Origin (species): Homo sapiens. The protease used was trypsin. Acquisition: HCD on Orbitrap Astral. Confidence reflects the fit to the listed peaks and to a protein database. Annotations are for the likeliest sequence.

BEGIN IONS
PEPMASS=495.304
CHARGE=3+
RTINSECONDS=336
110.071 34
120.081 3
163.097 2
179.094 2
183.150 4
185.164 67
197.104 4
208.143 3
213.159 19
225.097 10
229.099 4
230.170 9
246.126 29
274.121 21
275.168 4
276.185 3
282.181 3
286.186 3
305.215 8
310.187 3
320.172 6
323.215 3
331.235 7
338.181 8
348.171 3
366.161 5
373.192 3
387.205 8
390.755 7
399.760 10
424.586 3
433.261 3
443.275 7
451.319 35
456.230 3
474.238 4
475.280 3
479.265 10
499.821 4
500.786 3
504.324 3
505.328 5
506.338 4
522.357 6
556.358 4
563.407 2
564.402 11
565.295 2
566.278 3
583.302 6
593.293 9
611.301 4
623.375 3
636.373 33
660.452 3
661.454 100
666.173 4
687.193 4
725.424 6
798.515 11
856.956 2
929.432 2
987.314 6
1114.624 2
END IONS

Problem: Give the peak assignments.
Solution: 451.319 y1 +K(tmtpro), 564.402 y2 +I, 661.454 y3 +P, 331.235 y3++, 798.515 y4 +H, 399.760 y4++, 443.275 y5++ +S, 499.821 y6++ +L, 556.358 y7++ +I, 636.373 y8++ +C(cam), 424.586 y8+++, 213.159 b2 +VI, 373.192 b3 +C(cam), 185.164 a2, 197.104 int SH-CO, 225.097 int SH, 246.126 int IC(cam)-CO, 274.121 int IC(cam), 320.172 int LSH-H2O, 338.181 int LSH, 387.205 int IC(cam)I, 474.238 int C(cam)ILS, 110.071 immonium H, 305.215 cleaved tag

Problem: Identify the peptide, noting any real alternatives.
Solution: VIC(cam)ILSHPIK(tmtpro)
Certainty: near certain, 99%